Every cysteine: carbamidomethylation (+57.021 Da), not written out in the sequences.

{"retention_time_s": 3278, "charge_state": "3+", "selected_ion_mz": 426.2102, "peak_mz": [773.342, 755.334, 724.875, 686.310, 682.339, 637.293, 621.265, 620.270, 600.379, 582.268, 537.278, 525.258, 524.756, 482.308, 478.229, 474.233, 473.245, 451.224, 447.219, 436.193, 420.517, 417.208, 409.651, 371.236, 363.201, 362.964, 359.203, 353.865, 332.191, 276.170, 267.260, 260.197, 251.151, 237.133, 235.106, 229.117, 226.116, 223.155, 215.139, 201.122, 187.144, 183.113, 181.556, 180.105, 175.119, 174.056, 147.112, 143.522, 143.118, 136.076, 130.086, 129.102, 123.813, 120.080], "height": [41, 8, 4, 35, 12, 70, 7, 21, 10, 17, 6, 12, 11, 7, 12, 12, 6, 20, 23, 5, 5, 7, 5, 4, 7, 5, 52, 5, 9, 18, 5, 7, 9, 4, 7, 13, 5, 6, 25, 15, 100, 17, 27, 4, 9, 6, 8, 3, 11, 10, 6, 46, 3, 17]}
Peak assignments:
120.080	imm F
175.119	y1
180.105	y3²⁺
201.122	a2
229.117	b2
359.203	y3
363.201	int(FKS)
451.224	y8²⁺
474.233	y4
478.229	int(DFKS)
524.756	y9²⁺
525.258	y9²⁺ M+1
582.268	y10²⁺
686.310	y6
755.334	y7-H2O
773.342	y7
Best match: LDFKSPDDPSR - very strong, 99%
PTMs: none | Chemical formula: C55H85N15O20 | Precursor mass error: -0.6 ppm | Matched intensity: 35% | Bonds covered: 8 of 10 | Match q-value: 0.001 | Specificity: one end was not made by the enzyme | Residues the ladder does not order: P6-D7, P9-S10

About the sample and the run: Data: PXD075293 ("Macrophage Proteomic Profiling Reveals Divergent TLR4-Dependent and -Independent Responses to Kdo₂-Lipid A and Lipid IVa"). The sample was taken from Mus musculus. Immortalized mouse bone-marrow-derived macrophages were stimulated with hexa-acylated Kdo2-lipid A or tetra-acylated lipid IVa extracellularly, by transfection, or by Pam3CSK4 priming followed by transfection (non-canonical inflammasome stimulation), and profiled by label-free proteomics. These runs are a pilot comparing acyloxyacyl hydrolase (AOAH) knockout and wild-type macrophages under double stimulation with Kdo2-lipid A. The sample: strain: immortalized bone-marrow-derived macrophages (iBMDM); material: cells; genotype: AOAH knockout; treatment: Pam3CSK4 priming then transfected Kdo2-lipid A (double stimulation); time: 6 h priming then 24 h transfection. For digestion, trypsin was used. MS2 spectra: HCD, acquired on LTQ Orbitrap Elite.